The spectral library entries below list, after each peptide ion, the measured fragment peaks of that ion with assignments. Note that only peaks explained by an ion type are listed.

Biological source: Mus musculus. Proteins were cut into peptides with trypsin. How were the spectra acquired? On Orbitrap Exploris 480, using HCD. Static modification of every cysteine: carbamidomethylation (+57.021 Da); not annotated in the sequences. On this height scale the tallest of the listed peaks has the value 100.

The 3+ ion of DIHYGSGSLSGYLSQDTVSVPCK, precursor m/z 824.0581
129.103 5 y1-H2O+
136.076 36 immonium Y
147.113 6 y1+
201.124 8 a2+
216.098 6 internal-SQ
229.118 5 b2+
258.091 13 internal-PC
307.144 11 y2+
331.126 7 internal-SQD
366.177 5 b3+
404.196 100 y3+
503.263 9 y4+
529.243 7 b4+
590.299 17 y5+
619.282 6 b12++
689.366 5 y6+
790.421 12 y7+
817.339 9 b8+
905.441 12 y8+
912.428 6 b9-H2O+
930.431 6 b9+
1017.467 9 b10+
1033.502 7 y9+
1056.480 8 b11-H2O+
1074.494 19 b11+
1120.528 25 y10+
1209.553 6 a12+
1233.615 6 y11+
1237.550 25 b12+
1350.637 15 b13+
ID confidence: almost certain

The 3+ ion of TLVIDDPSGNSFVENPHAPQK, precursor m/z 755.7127
120.081 5 immonium F
185.165 22 internal-LV-CO
187.144 86 a2+
213.160 11 internal-LV
215.139 100 b2+
226.119 5 internal-PQ
314.208 41 b3+
344.146 4 internal-IDD
356.156 5 internal-PSGN
372.224 41 y3+
677.376 29 y6+
712.849 4 y13++
713.349 4 y13++ 13C
791.415 13 y7+
796.383 14 y15-NH3++
804.892 71 y15++
862.411 14 y16++
910.915 4 y17-H2O++
911.411 5 y17-NH3++
919.923 17 y17++
976.456 19 y18++
1019.538 13 y9+
1026.000 12 y19++
1166.577 10 y10+
1253.626 9 y11+
1424.671 6 y13+
1511.704 5 y14+
1608.762 5 y15+
ID confidence: almost certain